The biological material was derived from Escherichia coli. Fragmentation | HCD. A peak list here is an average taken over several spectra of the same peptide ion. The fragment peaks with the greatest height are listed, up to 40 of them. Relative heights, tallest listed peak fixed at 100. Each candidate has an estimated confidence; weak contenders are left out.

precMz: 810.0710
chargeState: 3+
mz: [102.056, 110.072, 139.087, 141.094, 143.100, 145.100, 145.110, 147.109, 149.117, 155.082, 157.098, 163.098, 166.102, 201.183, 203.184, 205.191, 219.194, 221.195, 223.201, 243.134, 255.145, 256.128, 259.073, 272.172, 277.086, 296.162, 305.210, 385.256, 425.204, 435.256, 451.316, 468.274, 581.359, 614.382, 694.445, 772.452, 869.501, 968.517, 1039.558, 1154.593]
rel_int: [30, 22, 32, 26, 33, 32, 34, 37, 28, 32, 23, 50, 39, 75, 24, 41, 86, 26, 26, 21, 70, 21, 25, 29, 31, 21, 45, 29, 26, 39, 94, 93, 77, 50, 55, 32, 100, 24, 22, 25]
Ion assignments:
mz,ion
102.056,immonium E
256.128,internal PGT
305.210,tag ion
435.256,y5++
451.316,y1
468.274,b1
581.359,b2
614.382,y2
694.445,b3
772.452,y4
869.501,y5
968.517,b5
1039.558,b6
1154.593,b7
Hits:
1. [+304.2054]-YLLC[+57.0215]NADEM[+15.9949]EPGTYK[+304.2054] - 99%
Mods: an iTRAQ 8-plex tag on the N-terminus, carbamidomethylation on C4, oxidation on M9 and an iTRAQ 8-plex tag on K15; Formula: C92[13C]14H166N24[15N]2O34S2; Backbone bonds with an ion: 10 of 14; Protein: NADH-quinone oxidoreductase subunit F (nuoF, P31979); Position in protein: 86-100; Species: Escherichia coli